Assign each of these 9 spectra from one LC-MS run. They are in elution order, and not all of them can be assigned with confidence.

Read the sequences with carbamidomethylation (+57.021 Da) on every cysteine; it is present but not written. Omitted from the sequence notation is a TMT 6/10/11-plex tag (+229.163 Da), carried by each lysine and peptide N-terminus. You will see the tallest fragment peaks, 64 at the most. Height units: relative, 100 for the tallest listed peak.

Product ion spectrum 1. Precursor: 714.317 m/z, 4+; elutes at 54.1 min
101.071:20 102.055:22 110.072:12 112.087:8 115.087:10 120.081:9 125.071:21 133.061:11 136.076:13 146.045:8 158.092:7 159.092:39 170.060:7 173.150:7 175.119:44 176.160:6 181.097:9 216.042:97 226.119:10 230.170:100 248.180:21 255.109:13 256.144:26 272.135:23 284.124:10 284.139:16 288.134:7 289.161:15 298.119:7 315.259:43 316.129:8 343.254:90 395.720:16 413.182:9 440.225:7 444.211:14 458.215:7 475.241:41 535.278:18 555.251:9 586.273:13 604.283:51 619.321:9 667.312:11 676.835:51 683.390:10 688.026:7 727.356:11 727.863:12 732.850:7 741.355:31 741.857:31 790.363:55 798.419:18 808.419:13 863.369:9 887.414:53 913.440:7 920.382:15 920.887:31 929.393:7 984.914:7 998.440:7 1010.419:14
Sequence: LPQDDDRPADEY[Phospho]DQPWEWNR (0.99)
Modified residues: phosphorylation on Y12; Formula: C119[13C]4H174N32[15N]O44P; Share of listed intensity explained: 81%
Fragment assignments:
101.071 20 immonium Q
102.055 22 immonium E
110.072 12 unknown
112.087 8 immonium R-NH3
115.087 10 unknown
120.081 9 unknown
125.071 21 unknown
133.061 11 unknown
136.076 13 immonium Y
146.045 8 unknown
158.092 7 y1-NH3
159.092 39 immonium W
170.060 7 unknown
173.150 7 unknown
175.119 44 y1
176.160 6 unknown
181.097 9 unknown
216.042 97 immonium Y(ph)
226.119 10 PQ internal
230.170 100 cleaved tag
248.180 21 unknown
255.109 13 unknown
256.144 26 PW-CO internal
272.135 23 y2-NH3
284.124 10 PAD internal
284.139 16 PW internal
288.134 7 WE-CO internal
289.161 15 y2
298.119 7 WE-H2O internal
315.259 43 a1
316.129 8 WE internal
343.254 90 b1
395.720 16 unknown
413.182 9 PWE internal
440.225 7 DRPA internal
444.211 14 y6++
458.215 7 y3-NH3
475.241 41 y3
535.278 18 b7++
555.251 9 unknown
586.273 13 y4-H2O
604.283 51 y4
619.321 9 b9++
667.312 11 unknown
676.835 51 b10++
683.390 10 b4
688.026 7 unknown
727.356 11 unknown
727.863 12 unknown
732.850 7 b11-NH3++
741.355 31 b11++
741.857 31 b11++ isotope
790.363 55 y5
798.419 18 b5
808.419 13 unknown
863.369 9 unknown
887.414 53 y6
913.440 7 b6
920.382 15 b13++
920.887 31 b13++ isotope
929.393 7 unknown
984.914 7 unknown
998.440 7 y7-NH3
1010.419 14 unknown

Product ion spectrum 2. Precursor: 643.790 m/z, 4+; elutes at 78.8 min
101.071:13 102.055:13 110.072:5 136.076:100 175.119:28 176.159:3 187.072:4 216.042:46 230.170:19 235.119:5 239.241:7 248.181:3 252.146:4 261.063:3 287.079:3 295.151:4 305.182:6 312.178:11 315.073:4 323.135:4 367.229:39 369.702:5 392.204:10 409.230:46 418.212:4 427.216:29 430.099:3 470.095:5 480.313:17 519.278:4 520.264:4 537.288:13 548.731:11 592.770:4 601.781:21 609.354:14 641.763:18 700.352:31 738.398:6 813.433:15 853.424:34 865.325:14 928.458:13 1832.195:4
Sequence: HLEEDY[Phospho]ADAYQDLYQPHR (0.95)
Modified residues: phosphorylation on Y6; Formula: C108[13C]4H160N28[15N]O39P; Share of listed intensity explained: 92%
Fragment assignments:
101.071 13 immonium Q
102.055 13 immonium E
110.072 5 immonium H
136.076 100 immonium Y
175.119 28 y1
176.159 3 unknown
187.072 4 AD internal
216.042 46 immonium Y(ph)
230.170 19 cleaved tag
235.119 5 PH internal
239.241 7 unknown
248.181 3 unknown
252.146 4 unknown
261.063 3 unknown
287.079 3 Y[Phospho]A-CO internal
295.151 4 y2-NH3
305.182 6 b3++
312.178 11 y2
315.073 4 Y[Phospho]A internal
323.135 4 unknown
367.229 39 b1
369.702 5 b4++
392.204 10 y3-NH3
409.230 46 y3
418.212 4 b5-H2O++
427.216 29 b5++
430.099 3 DY[Phospho]A internal
470.095 5 unknown
480.313 17 b2
519.278 4 y4-H2O
520.264 4 y4-NH3
537.288 13 y4
548.731 11 b6++
592.770 4 unknown
601.781 21 y9-NH3++
609.354 14 b3
641.763 18 b8++
700.352 31 y5
738.398 6 b4
813.433 15 y6
853.424 34 b5
865.325 14 unknown
928.458 13 y7
1832.195 4 unknown

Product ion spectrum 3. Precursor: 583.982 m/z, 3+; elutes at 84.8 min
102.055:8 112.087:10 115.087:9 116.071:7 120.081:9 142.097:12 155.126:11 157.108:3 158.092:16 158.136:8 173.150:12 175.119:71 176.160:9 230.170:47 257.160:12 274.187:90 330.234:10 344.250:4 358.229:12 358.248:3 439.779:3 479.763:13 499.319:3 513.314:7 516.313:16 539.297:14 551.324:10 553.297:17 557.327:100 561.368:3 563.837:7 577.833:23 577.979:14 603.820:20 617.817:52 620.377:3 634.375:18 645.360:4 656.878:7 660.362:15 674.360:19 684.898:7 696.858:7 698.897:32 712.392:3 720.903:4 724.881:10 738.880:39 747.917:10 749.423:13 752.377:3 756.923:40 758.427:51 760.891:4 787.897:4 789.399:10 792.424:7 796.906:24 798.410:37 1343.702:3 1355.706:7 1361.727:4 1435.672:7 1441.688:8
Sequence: QKY[Phospho]FELEVR (0.99)
Modified residues: phosphorylation on Y3; Formula: C72[13C]8H127N16[15N]2O23P; Share of listed intensity explained: 46%
Fragment assignments:
102.055 8 immonium E
112.087 10 immonium R-NH3
115.087 9 unknown
116.071 7 unknown
120.081 9 immonium F
142.097 12 unknown
155.126 11 unknown
157.108 3 y1-H2O
158.092 16 y1-NH3
158.136 8 unknown
173.150 12 unknown
175.119 71 y1
176.160 9 unknown
230.170 47 cleaved tag
257.160 12 y2-NH3
274.187 90 y2
330.234 10 a1
344.250 4 unknown
358.229 12 b1
358.248 3 b2++
439.779 3 unknown
479.763 13 b3++
499.319 3 unknown
513.314 7 unknown
516.313 16 y4
539.297 14 unknown
551.324 10 p-H3PO4+++
553.297 17 b4++
557.327 100 unknown
561.368 3 unknown
563.837 7 unknown
577.833 23 unknown
577.979 14 p-H2O+++
603.820 20 unknown
617.817 52 b5++
620.377 3 unknown
634.375 18 unknown
645.360 4 y5
656.878 7 unknown
660.362 15 unknown
674.360 19 b6++
684.898 7 unknown
696.858 7 y8++
698.897 32 unknown
712.392 3 unknown
720.903 4 unknown
724.881 10 unknown
738.880 39 b7++
747.917 10 unknown
749.423 13 unknown
752.377 3 unknown
756.923 40 unknown
758.427 51 unknown
760.891 4 unknown
787.897 4 unknown
789.399 10 unknown
792.424 7 y6
796.906 24 unknown
798.410 37 unknown
1343.702 3 unknown
1355.706 7 unknown
1361.727 4 unknown
1435.672 7 unknown
1441.688 8 unknown

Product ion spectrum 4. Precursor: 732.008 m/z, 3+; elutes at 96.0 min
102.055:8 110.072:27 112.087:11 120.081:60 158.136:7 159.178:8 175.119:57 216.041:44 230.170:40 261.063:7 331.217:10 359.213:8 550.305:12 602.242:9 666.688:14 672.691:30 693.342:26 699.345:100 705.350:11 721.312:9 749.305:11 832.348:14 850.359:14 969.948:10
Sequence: EY[Phospho]FTFPASKS[Phospho]QDR (0.50) / EY[Phospho]FTFPAS[Phospho]KSQDR (0.45)
Fragment assignments for the leading candidate:
102.055 8 immonium E
110.072 27 unknown
112.087 11 immonium R-NH3
120.081 60 immonium F
158.136 7 unknown
159.178 8 unknown
175.119 57 y1
216.041 44 immonium Y(ph)
230.170 40 cleaved tag
261.063 7 unknown
331.217 10 a1
359.213 8 b1
550.305 12 y8-H3PO4++
602.242 9 b2
666.688 14 unknown
672.691 30 unknown
693.342 26 unknown
699.345 100 p-H3PO4+++
705.350 11 unknown
721.312 9 a3
749.305 11 b3
832.348 14 b4-H2O
850.359 14 b4
969.948 10 unknown

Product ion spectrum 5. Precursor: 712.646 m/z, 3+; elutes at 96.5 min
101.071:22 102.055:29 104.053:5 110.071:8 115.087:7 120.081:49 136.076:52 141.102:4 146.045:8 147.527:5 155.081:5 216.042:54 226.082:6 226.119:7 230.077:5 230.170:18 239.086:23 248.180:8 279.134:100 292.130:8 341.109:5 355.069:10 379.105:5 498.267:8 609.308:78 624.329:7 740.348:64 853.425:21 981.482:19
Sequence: TYDMIQY[Phospho]YQNDIPY (0.50) / TYDMIQYY[Phospho]QNDIPY (0.40)
Fragment assignments for the leading candidate:
101.071 22 immonium Q
102.055 29 unknown
104.053 5 immonium M
110.071 8 unknown
115.087 7 unknown
120.081 49 unknown
136.076 52 immonium Y
141.102 4 unknown
146.045 8 unknown
147.527 5 unknown
155.081 5 unknown
216.042 54 immonium Y(ph)
226.082 6 unknown
226.119 7 unknown
230.077 5 ND internal
230.170 18 cleaved tag
239.086 23 unknown
248.180 8 unknown
279.134 100 y2
292.130 8 YQ internal
341.109 5 unknown
355.069 10 unknown
379.105 5 unknown
498.267 8 unknown
609.308 78 b3
624.329 7 unknown
740.348 64 b4
853.425 21 b5
981.482 19 b6

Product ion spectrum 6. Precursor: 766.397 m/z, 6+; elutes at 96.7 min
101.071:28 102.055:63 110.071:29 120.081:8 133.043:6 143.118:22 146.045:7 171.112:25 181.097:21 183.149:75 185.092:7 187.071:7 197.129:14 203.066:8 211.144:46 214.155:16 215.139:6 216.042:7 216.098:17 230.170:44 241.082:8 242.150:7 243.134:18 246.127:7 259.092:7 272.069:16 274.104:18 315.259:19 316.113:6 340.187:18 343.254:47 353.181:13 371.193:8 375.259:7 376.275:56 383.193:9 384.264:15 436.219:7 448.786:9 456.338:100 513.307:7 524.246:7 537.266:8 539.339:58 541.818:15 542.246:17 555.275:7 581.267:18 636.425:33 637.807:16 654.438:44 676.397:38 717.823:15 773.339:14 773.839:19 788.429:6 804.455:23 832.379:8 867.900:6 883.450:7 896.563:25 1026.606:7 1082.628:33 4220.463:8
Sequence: IIPTLEEGLQLPSPTATSQLPLESDAVECLNY[Phospho]QHYK (0.90)
Modified residues: phosphorylation on Y32; Formula: C196[13C]8H325N46[15N]2O67PS; Share of listed intensity explained: 86%
Fragment assignments:
101.071 28 immonium Q
102.055 63 immonium E
110.071 29 immonium H
120.081 8 unknown
133.043 6 immonium C(cam)
143.118 22 GL-CO internal
146.045 7 unknown
171.112 25 GL internal
181.097 21 unknown
183.149 75 IP-CO internal
185.092 7 PS internal
187.071 7 EG internal
197.129 14 TL-H2O internal
203.066 8 SD internal
211.144 46 IP internal
214.155 16 LQ-CO internal
215.139 6 TL internal
216.042 7 immonium Y(ph)
216.098 17 SQ internal
230.170 44 cleaved tag
241.082 8 EE-H2O internal
242.150 7 LQ internal
243.134 18 LE internal
246.127 7 unknown
259.092 7 EE internal
272.069 16 unknown
274.104 18 SDA internal
315.259 19 a1
316.113 6 EEG internal
340.187 18 PLE internal
343.254 47 b1
353.181 13 unknown
371.193 8 PTAT internal
375.259 7 unknown
376.275 56 y1
383.193 9 PSPT internal
384.264 15 unknown
436.219 7 unknown
448.786 9 unknown
456.338 100 b2
513.307 7 unknown
524.246 7 y5++
537.266 8 unknown
539.339 58 y2
541.818 15 unknown
542.246 17 PLESD internal
555.275 7 PSPTAT internal
581.267 18 y6++
636.425 33 b4-H2O
637.807 16 y7++
654.438 44 b4
676.397 38 y3
717.823 15 y8++
773.339 14 y9-H2O++
773.839 19 y9-NH3++
788.429 6 unknown
804.455 23 y4
832.379 8 unknown
867.900 6 unknown
883.450 7 unknown
896.563 25 b6
1026.606 7 unknown
1082.628 33 b8
4220.463 8 unknown

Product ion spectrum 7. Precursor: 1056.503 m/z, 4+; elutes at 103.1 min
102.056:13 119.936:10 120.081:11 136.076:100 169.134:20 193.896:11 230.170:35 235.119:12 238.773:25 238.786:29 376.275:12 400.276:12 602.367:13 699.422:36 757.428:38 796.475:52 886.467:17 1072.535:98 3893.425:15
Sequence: GLLEDEADYVVPVEDNDENYIHPTESSS[Phospho]PPPEK (0.30) / GLLEDEADYVVPVEDNDENY[Phospho]IHPTESSSPPPEK (0.25) / GLLEDEADY[Phospho]VVPVEDNDENYIHPTESSSPPPEK (0.20) / GLLEDEADYVVPVEDNDENYIHPTES[Phospho]SSPPPEK (0.05) / another sequence or form (0.20)
Fragment assignments for the leading candidate:
102.056 13 immonium E
119.936 10 unknown
120.081 11 unknown
136.076 100 immonium Y
169.134 20 unknown
193.896 11 unknown
230.170 35 cleaved tag
235.119 12 HP internal
238.773 25 unknown
238.786 29 unknown
376.275 12 y1
400.276 12 b2
602.367 13 y3
699.422 36 y4
757.428 38 b5
796.475 52 y5
886.467 17 b6
1072.535 98 b8
3893.425 15 unknown

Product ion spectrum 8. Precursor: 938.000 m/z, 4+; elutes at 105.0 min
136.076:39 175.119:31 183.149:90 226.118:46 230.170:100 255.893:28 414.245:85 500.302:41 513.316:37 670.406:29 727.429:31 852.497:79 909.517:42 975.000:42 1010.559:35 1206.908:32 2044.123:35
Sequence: GVNIGGAGSY[Phospho]IYEKPLAEGPQVTGPIEVPAAR (0.55) / GVNIGGAGSYIY[Phospho]EKPLAEGPQVTGPIEVPAAR (0.25) / GVNIGGAGS[Phospho]YIYEKPLAEGPQVTGPIEVPAAR (0.10)
Fragment assignments for the leading candidate:
136.076 39 immonium Y
175.119 31 y1
183.149 90 unknown
226.118 46 PQ internal
230.170 100 cleaved tag
255.893 28 unknown
414.245 85 y4
500.302 41 b3
513.316 37 y5
670.406 29 b5
727.429 31 b6
852.497 79 y8
909.517 42 y9
975.000 42 unknown
1010.559 35 y10
1206.908 32 unknown
2044.123 35 unknown

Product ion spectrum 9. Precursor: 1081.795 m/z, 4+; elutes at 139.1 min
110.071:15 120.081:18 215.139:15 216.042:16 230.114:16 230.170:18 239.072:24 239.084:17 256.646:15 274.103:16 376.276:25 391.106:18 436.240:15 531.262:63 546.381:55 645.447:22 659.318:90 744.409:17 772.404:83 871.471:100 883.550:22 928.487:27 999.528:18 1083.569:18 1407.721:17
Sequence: EGDQIVGATIY[Phospho]FDNLQSGEVTQLLNTMGHHTVGLK (0.35) / EGDQIVGAT[Phospho]IYFDNLQSGEVTQLLNTMGHHTVGLK (0.15) / EGDQIVGATIYFDNLQSGEVTQLLNT[Phospho]MGHHTVGLK (0.15) / EGDQIVGATIYFDNLQS[Phospho]GEVTQLLNTMGHHTVGLK (0.10) / another sequence or form (0.25)
Fragment assignments for the leading candidate:
110.071 15 immonium H
120.081 18 immonium F
215.139 15 TI internal
216.042 16 immonium Y(ph)
230.114 16 TQ internal
230.170 18 cleaved tag
239.072 24 unknown
239.084 17 unknown
256.646 15 unknown
274.103 16 SGE internal
376.276 25 y1
391.106 18 Y[Phospho]F internal
436.240 15 unknown
531.262 63 b3
546.381 55 y3
645.447 22 y4
659.318 90 b4
744.409 17 a5
772.404 83 b5
871.471 100 b6
883.550 22 y6
928.487 27 b7
999.528 18 b8
1083.569 18 unknown
1407.721 17 unknown

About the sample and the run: The sample was taken from Homo sapiens. The study examines tyrosine kinase signaling networks downstream of HER2 inhibition in HER2-positive breast cancer cells, using a HER2-targeting DARPin, to look for a common adaptive response program. Phosphotyrosine peptides were enriched and quantified label-free by LC-MS. Experimental condition: material: epithelial cells; health: HER2-positive breast cancer; extract: phosphotyrosine immunoprecipitation and IMAC phosphopeptide enrichment. The proteins were cleaved with trypsin. Instrument: Q Exactive; fragmentation: HCD.